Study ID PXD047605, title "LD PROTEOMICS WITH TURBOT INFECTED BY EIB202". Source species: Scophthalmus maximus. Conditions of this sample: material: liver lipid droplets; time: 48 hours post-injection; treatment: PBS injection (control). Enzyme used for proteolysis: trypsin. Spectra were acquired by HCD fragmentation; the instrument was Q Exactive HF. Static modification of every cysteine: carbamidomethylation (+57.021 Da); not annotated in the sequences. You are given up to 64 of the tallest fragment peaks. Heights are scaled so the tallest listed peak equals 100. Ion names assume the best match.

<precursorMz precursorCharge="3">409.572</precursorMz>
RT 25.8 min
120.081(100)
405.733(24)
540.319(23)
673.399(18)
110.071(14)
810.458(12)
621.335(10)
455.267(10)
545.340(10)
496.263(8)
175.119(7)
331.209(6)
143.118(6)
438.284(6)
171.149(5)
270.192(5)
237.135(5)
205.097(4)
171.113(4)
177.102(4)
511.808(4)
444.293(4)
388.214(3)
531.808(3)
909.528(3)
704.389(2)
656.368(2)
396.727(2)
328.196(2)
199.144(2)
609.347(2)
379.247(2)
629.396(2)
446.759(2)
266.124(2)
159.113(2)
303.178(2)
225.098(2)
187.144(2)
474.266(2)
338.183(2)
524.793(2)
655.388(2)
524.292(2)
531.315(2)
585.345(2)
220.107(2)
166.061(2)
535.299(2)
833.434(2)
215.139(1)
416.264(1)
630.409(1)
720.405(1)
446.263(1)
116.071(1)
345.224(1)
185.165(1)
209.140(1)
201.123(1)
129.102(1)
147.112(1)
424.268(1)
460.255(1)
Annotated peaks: 120.081: immonium F, 405.733: y7²⁺, 540.319: y10²⁺, 673.399: y6, 110.071: immonium H, 810.458: y7, 455.267: y8²⁺, 545.340: y5, 175.119: y1, 331.209: y3, 143.118: int GI-CO, 237.135: int VH, 205.097: b2, 171.113: int GI, 177.102: a2, 511.808: y9²⁺, 444.293: y4, 531.808: y10-NH3²⁺, 909.528: y8, 656.368: y6-NH3, 396.727: y7-H2O²⁺, 328.196: y6-H2O²⁺, 446.759: y8-NH3²⁺, 266.124: int HQ, 187.144: int TL-CO, 655.388: y6-H2O, 531.315: y10-H2O²⁺, 215.139: int TL, 446.263: y8-H2O²⁺, 209.140: int VH-CO
Leading candidate: FGIVHQTLGVR, probability 99%
Modified residues: none
Elemental formula: C56H91N17O14
Matched intensity: 77%
Residues whose order the peaks leave open: G9-V10
Another precursor seems to contribute: RLPAFTLSHLPSHR (4+, m/z 408.73): 270.192: b2, 438.284: b4, 496.263: y4, 609.347: y5, 833.434: y7